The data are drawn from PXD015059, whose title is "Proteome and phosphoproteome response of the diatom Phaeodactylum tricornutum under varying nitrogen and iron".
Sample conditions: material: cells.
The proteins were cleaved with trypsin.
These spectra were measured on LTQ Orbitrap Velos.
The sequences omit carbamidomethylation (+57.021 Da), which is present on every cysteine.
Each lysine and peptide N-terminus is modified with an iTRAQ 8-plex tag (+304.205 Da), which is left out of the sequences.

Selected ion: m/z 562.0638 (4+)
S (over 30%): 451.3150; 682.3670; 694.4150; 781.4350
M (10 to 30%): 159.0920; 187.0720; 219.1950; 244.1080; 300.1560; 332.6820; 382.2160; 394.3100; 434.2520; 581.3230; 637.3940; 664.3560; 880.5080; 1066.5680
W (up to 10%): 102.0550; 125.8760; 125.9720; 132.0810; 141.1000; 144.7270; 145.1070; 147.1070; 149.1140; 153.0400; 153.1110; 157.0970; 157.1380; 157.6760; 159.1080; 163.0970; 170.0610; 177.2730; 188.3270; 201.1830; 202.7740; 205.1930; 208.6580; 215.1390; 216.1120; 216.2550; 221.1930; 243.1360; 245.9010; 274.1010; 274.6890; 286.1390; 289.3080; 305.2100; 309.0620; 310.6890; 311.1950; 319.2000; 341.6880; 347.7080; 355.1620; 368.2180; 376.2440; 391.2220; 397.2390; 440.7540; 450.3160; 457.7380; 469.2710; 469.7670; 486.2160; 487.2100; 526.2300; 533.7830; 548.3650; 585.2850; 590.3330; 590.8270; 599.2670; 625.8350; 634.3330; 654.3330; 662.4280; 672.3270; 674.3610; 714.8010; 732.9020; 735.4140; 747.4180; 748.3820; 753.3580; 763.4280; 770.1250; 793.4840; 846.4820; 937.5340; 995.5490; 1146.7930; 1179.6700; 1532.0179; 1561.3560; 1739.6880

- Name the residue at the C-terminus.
  Lysine, K.

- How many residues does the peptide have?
  Residues: 15.

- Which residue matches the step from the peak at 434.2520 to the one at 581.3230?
  The gap equals 147.0710 and corresponds to phenylalanine (F), which has a residue mass of 147.0684.

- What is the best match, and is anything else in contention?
  #1 Q(deam)FTVVGELADSVGWK 98%

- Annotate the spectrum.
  [(102.0550, "immonium E"), (157.0970, "VG internal"), (159.0920, "immonium W"), (187.0720, "GE internal"), (216.1120, "GW-CO internal"), (244.1080, "GW internal"), (274.1010, "ADS internal"), (286.1390, "VGE internal"), (300.1560, "GEL internal"), (305.2100, "intact tag"), (310.6890, "y2-NH3++"), (319.2000, "y2++"), (347.7080, "y3++"), (434.2520, "b1"), (451.3150, "y1"), (581.3230, "b2"), (590.3330, "y8++"), (637.3940, "y2"), (664.3560, "b3-H2O"), (674.3610, "y10-H2O++"), (682.3670, "b3"), (694.4150, "y3"), (732.9020, "y11++"), (763.4280, "b4-H2O"), (781.4350, "b4"), (793.4840, "y4"), (880.5080, "b5"), (937.5340, "b6"), (995.5490, "y6"), (1066.5680, "b7")]

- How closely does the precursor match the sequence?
  The error is +0.4 ppm relative to the theoretical m/z of 562.0636.

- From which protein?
  Uncharacterized protein (PHATRDRAFT_25375, B7FSS8), residues 134 to 148.

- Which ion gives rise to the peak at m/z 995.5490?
  m/z 995.5490 is assigned as y6, that is, the last 6 residues (DSVGWK), charge 1+.